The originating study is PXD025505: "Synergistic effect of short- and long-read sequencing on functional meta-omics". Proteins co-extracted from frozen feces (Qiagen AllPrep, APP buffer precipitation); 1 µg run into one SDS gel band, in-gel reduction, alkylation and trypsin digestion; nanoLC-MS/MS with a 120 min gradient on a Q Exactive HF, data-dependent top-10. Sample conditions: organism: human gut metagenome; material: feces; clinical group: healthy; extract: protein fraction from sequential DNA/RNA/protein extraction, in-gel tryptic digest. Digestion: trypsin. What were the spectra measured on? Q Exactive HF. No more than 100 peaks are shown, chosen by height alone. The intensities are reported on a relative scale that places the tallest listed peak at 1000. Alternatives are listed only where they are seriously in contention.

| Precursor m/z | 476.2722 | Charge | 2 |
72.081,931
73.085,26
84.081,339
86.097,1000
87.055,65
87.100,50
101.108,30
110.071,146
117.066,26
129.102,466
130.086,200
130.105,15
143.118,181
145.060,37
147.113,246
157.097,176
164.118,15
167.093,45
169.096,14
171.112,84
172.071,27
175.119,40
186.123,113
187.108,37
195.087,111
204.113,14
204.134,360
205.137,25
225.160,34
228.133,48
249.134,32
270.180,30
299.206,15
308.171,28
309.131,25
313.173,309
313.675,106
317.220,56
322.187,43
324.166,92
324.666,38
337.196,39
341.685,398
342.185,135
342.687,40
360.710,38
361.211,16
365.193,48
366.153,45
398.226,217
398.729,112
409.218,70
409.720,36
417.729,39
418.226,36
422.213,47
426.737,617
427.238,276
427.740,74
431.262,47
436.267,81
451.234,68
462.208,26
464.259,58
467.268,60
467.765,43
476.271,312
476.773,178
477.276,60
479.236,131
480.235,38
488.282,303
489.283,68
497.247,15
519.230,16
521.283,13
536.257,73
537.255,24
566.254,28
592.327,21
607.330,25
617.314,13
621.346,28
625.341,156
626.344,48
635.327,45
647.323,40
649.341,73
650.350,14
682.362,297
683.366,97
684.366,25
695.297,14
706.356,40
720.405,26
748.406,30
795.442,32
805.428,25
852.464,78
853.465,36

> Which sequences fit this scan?
VGLGHGNLGK
Confidence: very high, 99%

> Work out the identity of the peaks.
147.113 y1, 204.134 y2, 317.220 y3, 431.262 y4, 488.282 y5, 625.341 y6, 313.173 y6^2+, 682.362 y7, 341.685 y7^2+, 795.442 y8, 398.226 y8^2+, 852.464 y9, 426.737 y9^2+, 157.097 b2, 270.180 b3, 464.259 b5, 521.283 b6, 635.327 b7, 748.406 b8, 805.428 b9, 130.086 y1-NH3, 186.123 y2-H2O, 187.108 y2-NH3, 299.206 y3-H2O, 617.314 b7-H2O, 129.102 a2, 436.267 a5, 607.330 a7, 467.268 p-H2O^2+, 476.271 p^2+, 143.118 internal GL-CO, 167.093 internal GH-CO, 171.112 internal GL, 172.071 internal GN, 195.087 internal GH, 228.133 internal NL, 308.171 internal LGH, 309.131 internal HGN, 365.193 internal GLGH, 366.153 internal GHGN, 422.213 internal HGNL, 72.081 imm V, 84.081 imm K-NH3, 86.097 imm L/I, 87.055 imm N, 101.108 imm K, 110.071 imm H, 73.085 imm V 13C, 87.100 imm L/I 13C, 130.105 a2 13C, 205.137 y2 13C, 313.675 y6^2+ 13C, 342.185 y7^2+ 13C, 342.687 y7^2+ 13C2, 398.729 y8^2+ 13C, 427.238 y9^2+ 13C, 427.740 y9^2+ 13C2, 467.765 p-H2O^2+ 13C, 476.773 p^2+ 13C, 477.276 p^2+ 13C2, 489.283 y5 13C, 626.344 y6 13C, 683.366 y7 13C, 684.366 y7 13C2, 853.465 y9 13C

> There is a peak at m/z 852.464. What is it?
Assignment for m/z 852.464: y9, i.e. the last 9 residues (GLGHGNLGK), charge 1+.